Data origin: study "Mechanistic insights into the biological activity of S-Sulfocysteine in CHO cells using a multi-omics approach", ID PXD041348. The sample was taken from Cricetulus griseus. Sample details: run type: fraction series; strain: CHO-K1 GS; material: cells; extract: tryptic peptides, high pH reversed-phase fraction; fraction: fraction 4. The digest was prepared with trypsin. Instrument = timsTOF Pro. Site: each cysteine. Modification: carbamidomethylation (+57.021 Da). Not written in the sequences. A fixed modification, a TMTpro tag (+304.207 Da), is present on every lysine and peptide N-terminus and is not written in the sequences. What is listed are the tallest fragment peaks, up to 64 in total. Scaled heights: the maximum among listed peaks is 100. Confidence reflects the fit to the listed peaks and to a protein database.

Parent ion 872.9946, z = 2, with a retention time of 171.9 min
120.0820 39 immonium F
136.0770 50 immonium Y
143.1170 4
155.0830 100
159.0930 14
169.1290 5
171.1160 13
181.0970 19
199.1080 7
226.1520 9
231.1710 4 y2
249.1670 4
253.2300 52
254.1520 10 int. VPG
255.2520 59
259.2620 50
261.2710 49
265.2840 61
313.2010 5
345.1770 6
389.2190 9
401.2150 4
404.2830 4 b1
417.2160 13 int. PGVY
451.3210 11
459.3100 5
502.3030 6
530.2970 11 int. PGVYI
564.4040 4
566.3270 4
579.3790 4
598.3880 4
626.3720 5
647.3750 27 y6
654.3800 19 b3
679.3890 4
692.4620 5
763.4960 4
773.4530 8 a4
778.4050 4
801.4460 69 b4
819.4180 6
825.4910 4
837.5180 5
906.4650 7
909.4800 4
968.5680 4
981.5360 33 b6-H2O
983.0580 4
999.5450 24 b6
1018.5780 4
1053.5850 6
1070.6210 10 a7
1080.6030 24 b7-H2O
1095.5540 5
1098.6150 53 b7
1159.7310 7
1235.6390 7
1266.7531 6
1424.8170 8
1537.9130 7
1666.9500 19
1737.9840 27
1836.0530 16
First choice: VSYFPTVPGVYIV
Match probability: 99%
PTMs: only the fixed ones
Molecular formula: C80[13C]7H130N14[15N]2O21
Calculated monoisotopic mass: 1743.9772 Da
Error: -1.5 ppm
Intensity explained: 37%
Order taken from the database: S2-Y3, P5-T6, P8-Y11, I12-V13